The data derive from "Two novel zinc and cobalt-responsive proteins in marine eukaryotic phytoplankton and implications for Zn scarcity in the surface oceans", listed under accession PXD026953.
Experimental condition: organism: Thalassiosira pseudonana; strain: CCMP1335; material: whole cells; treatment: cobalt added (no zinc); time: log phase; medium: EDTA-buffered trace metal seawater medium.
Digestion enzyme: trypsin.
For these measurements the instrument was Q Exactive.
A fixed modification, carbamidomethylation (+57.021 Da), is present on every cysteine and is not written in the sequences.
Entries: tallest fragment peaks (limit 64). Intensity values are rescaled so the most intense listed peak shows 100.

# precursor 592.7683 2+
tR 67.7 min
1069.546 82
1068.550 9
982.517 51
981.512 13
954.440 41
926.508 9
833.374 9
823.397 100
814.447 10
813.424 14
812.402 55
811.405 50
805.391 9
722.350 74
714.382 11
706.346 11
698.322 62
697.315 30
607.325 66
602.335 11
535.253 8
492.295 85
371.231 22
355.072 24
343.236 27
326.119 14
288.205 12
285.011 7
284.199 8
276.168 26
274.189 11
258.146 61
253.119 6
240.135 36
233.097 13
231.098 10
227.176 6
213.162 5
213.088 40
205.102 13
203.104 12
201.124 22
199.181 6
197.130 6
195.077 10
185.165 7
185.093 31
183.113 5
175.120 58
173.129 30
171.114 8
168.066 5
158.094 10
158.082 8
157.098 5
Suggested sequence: ETMTDDGFLR, near certain, 99%
PTMs: none
Calculated monoisotopic mass: 1183.5179 Da
Error: +3.5 ppm
Bond coverage: 7 of 9
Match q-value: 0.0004
Neutral mass: 1183.522 Da
Peak annotations: 158.09 y1-NH3, 175.12 y1, 203.10 a2, 213.09 b2-H2O, 231.10 b2, 288.21 y2, 492.30 y4, 607.33 y5, 722.35 y6, 805.39 y7-H2O, 823.40 y7, 954.44 y8